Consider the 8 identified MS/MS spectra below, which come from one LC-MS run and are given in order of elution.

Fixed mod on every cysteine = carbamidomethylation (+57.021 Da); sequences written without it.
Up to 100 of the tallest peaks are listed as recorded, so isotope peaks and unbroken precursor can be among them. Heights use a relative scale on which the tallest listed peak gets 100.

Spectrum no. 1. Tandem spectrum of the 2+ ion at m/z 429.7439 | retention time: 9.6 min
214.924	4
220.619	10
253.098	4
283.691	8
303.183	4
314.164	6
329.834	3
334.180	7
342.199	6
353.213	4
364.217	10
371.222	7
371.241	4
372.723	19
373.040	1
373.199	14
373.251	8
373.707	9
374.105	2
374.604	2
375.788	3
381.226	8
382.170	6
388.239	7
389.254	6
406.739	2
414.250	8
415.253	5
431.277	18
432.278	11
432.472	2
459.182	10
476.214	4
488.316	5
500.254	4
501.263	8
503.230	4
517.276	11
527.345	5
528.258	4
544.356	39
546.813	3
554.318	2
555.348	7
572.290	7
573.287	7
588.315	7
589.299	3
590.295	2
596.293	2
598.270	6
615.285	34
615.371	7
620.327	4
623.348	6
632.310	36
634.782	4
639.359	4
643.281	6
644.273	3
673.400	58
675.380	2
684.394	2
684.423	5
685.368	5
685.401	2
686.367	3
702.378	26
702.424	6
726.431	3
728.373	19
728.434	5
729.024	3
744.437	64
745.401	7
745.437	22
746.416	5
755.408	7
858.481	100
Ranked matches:
1) LLDEGRR (high, 95%)
Explained peaks:
ion	m/z
b6-17^2+	334.180
b3	342.199
y3-17	371.222
y6^2+	373.199
y3	388.239
y4-17	500.254
y4	517.276
b5	528.258
y5-17	615.285
y5	632.310
y6-17	728.373
y6	745.401

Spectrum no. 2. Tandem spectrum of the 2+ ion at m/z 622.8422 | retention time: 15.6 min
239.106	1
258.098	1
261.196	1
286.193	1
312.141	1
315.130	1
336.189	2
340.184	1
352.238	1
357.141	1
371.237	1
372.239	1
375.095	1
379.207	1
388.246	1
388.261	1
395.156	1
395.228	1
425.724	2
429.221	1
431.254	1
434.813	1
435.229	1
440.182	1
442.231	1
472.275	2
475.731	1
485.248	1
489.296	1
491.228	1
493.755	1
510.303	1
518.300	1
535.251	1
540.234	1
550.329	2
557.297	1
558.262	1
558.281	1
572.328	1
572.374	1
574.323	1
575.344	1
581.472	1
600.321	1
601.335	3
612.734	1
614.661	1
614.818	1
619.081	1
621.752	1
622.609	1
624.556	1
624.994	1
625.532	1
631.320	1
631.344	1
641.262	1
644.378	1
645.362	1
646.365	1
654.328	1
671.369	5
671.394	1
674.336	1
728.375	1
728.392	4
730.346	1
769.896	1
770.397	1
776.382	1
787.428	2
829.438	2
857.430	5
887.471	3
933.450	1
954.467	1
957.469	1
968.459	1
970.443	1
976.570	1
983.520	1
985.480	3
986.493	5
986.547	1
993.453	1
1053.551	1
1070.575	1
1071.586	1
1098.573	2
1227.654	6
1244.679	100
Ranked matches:
1) RIMAQAGEQLK (very high, 99%)
Explained peaks:
ion	m/z
b6^2+	336.189
y3	388.261
b8^2+	429.221
b4	472.275
y5-17	557.297
y5	574.323
y6	645.362
y6 M+1	646.365
b6	671.369
b7	728.392
a8	829.438
b8	857.430
b9-17	968.459
y10-18	1070.575
y10-18 M+1	1071.586
b10	1098.573
parent	1244.679

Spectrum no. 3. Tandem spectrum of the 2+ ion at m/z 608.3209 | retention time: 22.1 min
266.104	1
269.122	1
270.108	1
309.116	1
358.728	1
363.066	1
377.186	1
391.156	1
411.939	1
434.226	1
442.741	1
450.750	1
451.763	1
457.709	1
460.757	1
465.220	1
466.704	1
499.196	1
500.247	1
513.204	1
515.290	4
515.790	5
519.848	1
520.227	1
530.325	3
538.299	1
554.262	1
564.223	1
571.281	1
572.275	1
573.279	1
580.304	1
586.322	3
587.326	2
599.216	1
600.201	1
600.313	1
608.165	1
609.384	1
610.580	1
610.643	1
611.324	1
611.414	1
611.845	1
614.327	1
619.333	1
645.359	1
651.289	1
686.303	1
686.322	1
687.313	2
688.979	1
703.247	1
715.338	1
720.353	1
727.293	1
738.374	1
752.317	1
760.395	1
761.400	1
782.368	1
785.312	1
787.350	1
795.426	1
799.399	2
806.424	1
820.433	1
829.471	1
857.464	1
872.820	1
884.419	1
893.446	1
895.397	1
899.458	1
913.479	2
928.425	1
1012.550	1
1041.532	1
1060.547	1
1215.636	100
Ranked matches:
1) GEIRDDLIER (high, 90%)
Explained peaks:
ion	m/z
y8^2+	515.290
y4	530.325
b5-17	554.262
b5	571.281
y5	645.359
b6	686.322
y6	760.395
b7-17	782.368
b7	799.399
y7-17	899.458
y8-17	1012.550
b9	1041.532
parent	1215.636

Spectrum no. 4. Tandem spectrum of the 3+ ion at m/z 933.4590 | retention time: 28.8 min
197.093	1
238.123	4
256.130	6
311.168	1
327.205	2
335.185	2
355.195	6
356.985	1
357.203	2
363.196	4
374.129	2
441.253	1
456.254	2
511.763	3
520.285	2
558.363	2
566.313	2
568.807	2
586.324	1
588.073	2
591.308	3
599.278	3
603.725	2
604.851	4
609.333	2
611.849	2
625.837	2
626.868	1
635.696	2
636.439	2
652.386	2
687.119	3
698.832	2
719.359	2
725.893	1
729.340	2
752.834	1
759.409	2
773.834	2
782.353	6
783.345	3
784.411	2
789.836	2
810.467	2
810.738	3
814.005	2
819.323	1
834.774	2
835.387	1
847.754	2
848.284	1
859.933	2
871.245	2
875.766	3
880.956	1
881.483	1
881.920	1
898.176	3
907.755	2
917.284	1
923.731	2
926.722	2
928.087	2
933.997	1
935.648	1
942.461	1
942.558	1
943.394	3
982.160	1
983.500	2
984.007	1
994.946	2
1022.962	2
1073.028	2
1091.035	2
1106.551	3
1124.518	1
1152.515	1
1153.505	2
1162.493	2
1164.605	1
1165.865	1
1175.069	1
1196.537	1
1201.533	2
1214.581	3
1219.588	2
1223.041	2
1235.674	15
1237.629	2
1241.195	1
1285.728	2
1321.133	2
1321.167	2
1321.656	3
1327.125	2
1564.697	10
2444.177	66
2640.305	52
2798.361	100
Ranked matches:
1) SAPVPTTRPQTVPNAENFGDQEVDTK (high, 90%)
Explained peaks:
ion	m/z
b3-18	238.123
b3	256.130
a4	327.205
b4	355.195
b11^2+	568.807
y5	591.308
b12-18^2+	609.333
y6	719.359
b15^2+	759.409
y14-17^2+	773.834
y14^2+	782.353
b17^2+	880.956
y18^2+	994.946
y19^2+	1073.028
y10	1152.515
b12	1235.674
y22	2444.177
y24	2640.305
parent	2798.361

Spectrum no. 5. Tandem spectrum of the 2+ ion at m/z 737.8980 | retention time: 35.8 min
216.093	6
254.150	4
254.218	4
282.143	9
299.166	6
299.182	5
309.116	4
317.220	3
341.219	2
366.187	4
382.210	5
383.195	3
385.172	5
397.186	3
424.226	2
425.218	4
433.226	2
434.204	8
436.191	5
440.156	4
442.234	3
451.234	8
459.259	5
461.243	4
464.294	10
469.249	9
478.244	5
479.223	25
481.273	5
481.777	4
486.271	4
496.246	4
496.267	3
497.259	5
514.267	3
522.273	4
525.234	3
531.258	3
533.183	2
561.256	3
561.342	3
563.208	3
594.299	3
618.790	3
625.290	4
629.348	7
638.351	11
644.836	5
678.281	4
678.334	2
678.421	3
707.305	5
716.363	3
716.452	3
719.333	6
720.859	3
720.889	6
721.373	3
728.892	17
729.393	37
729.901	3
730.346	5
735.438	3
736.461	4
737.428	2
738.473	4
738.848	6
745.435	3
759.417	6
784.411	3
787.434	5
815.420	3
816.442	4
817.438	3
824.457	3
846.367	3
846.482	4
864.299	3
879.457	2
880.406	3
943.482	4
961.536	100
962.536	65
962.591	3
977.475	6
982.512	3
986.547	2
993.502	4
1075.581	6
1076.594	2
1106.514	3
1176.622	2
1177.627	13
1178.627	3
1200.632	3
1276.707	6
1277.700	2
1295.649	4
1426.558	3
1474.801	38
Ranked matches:
1) QAVTNPEGTLFAVK (very high, 99%)
Explained peaks:
ion	m/z
b3-17	282.143
y3	317.220
b4-18	382.210
b4-17	383.195
internal PEGT	385.172
y4	464.294
y9^2+	481.273
y9^2+ M+1	481.777
a5	486.271
b5-18	496.246
b5	514.267
y12-18^2+	629.348
y12^2+	638.351
y6	678.421
parent-18^2+	728.892
parent-17^2+	729.393
parent-17^2+ M+1	729.901
y7	735.438
y8-18	846.482
b9-18	880.406
y9	961.536
y9 M+1	962.536
b10-18	993.502
y10	1075.581
y11	1176.622
parent	1474.801

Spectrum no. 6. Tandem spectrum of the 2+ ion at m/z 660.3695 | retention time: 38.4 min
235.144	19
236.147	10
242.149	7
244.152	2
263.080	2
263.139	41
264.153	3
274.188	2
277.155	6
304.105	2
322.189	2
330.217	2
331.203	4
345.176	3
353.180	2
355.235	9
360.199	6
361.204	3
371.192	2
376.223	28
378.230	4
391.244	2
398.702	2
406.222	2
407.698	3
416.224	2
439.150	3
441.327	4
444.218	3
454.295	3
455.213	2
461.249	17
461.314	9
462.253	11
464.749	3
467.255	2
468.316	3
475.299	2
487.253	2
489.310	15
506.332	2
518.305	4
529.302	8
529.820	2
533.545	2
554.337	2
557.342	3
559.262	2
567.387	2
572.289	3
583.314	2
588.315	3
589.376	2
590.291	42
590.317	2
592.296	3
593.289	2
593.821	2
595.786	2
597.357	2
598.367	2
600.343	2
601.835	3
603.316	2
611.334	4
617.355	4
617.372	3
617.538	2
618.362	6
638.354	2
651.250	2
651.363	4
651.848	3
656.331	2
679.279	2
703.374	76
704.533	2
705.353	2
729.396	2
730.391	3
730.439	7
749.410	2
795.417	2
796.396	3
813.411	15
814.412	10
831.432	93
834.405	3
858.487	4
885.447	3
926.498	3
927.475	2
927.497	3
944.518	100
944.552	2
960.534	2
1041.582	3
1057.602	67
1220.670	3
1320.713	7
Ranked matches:
1) VYLLQLETGQR (very high, 99%)
Explained peaks:
ion	m/z
a2	235.144
internal LQ	242.149
b2	263.139
internal YL	277.155
internal QLE-18	353.180
internal LLQ	355.235
y3	360.199
y3 M+1	361.204
internal QLE	371.192
b3	376.223
y7^2+	416.224
y4-17	444.218
y4	461.249
a4	461.314
y4 M+1	462.253
internal LLQL	468.316
b4	489.310
y9^2+	529.302
y5-18	572.289
a5	589.376
y5	590.291
b5-17	600.343
y10-18^2+	601.835
b5	617.372
parent-18^2+	651.363
parent-17^2+	651.848
y6	703.374
b6	730.439
y7-18	813.411
y7-18 M+1	814.412
y7	831.432
y8-18	926.498
y8-17	927.475
y8-18 M+1	927.497
y8	944.518
b8	960.534
y9	1057.602
y10	1220.670

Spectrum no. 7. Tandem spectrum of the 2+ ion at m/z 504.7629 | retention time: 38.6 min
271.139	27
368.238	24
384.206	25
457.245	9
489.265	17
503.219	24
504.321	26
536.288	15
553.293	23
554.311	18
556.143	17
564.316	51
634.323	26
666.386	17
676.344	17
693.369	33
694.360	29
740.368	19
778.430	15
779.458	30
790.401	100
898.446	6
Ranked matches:
1) AFPEEFLR (high, 90%)
Explained peaks:
ion	m/z
y4	564.316
y5	693.369
y6	790.401

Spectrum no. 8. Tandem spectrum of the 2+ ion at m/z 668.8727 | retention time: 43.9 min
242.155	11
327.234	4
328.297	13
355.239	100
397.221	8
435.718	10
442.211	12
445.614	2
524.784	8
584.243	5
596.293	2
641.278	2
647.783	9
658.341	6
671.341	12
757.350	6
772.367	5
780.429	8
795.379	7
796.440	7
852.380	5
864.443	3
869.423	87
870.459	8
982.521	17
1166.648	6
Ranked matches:
1) AVALLPGGFNQHL (very high, 99%)
Explained peaks:
ion	m/z
b3	242.155
b4	355.239
y3	397.221
y5	658.341
y7	772.367
y8	869.423
y9	982.521
y11	1166.648

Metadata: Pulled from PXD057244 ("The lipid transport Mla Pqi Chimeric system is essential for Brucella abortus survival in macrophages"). The sample was prepared from Brucella abortus. Cells lysed with DDM buffer and sonicated; avidin blocking; MpcA-StrepTag affinity purification on MagStrep XT beads; FASP tryptic digestion; LC-MS/MS on a timsTOF Pro. Sample details: material: cell lysate; extract: Strep-tag affinity pull-down of MpcA (MagStrep XT beads). Peptides were produced with trypsin as the protease. Data acquired on timsTOF Pro.